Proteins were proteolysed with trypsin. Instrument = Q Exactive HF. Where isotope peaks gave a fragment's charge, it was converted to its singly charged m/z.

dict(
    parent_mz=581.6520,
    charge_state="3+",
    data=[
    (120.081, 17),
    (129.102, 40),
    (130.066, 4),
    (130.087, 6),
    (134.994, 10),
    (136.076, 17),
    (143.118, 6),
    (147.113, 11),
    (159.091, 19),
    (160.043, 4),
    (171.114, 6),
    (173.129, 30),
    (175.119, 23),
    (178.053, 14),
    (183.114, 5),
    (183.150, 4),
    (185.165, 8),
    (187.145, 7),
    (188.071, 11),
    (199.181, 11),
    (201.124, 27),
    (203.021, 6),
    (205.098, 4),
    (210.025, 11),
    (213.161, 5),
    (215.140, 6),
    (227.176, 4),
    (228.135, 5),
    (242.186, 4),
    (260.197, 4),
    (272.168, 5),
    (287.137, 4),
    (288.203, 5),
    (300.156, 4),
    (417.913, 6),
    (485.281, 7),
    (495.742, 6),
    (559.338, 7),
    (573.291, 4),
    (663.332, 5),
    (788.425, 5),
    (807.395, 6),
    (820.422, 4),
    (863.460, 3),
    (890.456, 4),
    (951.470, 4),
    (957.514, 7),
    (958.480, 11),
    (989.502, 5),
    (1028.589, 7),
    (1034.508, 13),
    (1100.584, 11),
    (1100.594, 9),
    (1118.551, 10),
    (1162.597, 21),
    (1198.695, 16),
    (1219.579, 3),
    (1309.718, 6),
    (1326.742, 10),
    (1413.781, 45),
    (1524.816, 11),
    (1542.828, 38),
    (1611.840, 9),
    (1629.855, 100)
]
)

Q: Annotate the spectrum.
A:
- 175.119: y1 +R
- 559.338: y4 +DLR
- 1028.589: y8
- 1198.695: y10 +AV
- 1326.742: y11 +Q
- 1413.781: y12 +S
- 1542.828: y13 +E
- 1629.855: y14 +S
- 201.124: b2 +IS
- 1309.718: y11-17
- 1524.816: y13-18
- 1611.840: y14-18
- 183.114: b2-18
- 173.129: a2
- 143.118: AV-28 internal
- 171.114: AV internal
- 185.165: VI-28 internal
- 213.161: VI internal
- 287.137: SQA internal

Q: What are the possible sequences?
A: ISESQAVIQLDDLRR
Match probability: 99%

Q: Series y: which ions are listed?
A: y1, y4, y8, y10, y11, y12, y13 and y14.